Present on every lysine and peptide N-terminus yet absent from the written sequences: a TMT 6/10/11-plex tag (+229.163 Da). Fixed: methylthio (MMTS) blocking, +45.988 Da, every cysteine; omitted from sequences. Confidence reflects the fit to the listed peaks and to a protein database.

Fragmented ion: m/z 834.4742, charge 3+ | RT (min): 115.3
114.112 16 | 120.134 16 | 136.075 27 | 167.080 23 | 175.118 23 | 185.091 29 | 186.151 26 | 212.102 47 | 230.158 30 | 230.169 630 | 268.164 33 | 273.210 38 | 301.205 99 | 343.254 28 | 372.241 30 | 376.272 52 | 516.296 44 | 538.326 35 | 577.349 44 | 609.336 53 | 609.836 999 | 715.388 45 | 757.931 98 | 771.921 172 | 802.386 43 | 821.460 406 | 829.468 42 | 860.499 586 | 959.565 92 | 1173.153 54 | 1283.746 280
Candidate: AASGTKEDPNLVPSVSNK, 99%
Molecular formula: C100[13C]12H188N25[15N]3O35; Intensity explained: 87%; Cleavages seen: 9 of 17; Protein: Cytochrome c oxidase subunit 5B, mitochondrial (Cox5b, P12075); Location: 69-86; Residues whose order the peaks leave open: S3-G4, T5-D8, P9-N10, P13-V15, S16-N17
Ions assigned: internal PS-H2O = 167.08, internal PS = 185.09, internal PN = 212.10, cleaved tag = 230.17, a1 = 273.21, b1 = 301.21, b2 = 372.24, y1 = 376.27, b4 = 516.30, y3 = 577.35, b8^2+ = 609.84, b10^2+ = 715.39, b11^2+ = 771.92, b12^2+ = 821.46, y6 = 860.50, y7 = 959.57, y10 = 1283.75

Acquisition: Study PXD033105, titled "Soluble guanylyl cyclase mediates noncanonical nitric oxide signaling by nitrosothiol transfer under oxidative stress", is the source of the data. Organisms in this study: Mus musculus and Rattus norvegicus. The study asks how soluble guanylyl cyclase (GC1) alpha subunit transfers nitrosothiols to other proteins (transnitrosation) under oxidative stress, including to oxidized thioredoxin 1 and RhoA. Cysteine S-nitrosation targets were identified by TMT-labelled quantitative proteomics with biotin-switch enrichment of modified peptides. Proteins digested with trypsin, TMT 10-plex labelled, pooled, high-pH RP fractionated; biotinylated (formerly S-nitrosated) peptides enriched by avidin affinity; nano-LC C18 on Orbitrap, data-dependent CID MS/MS. Peptides were generated by digestion with trypsin. Which instrument? Q Exactive HF.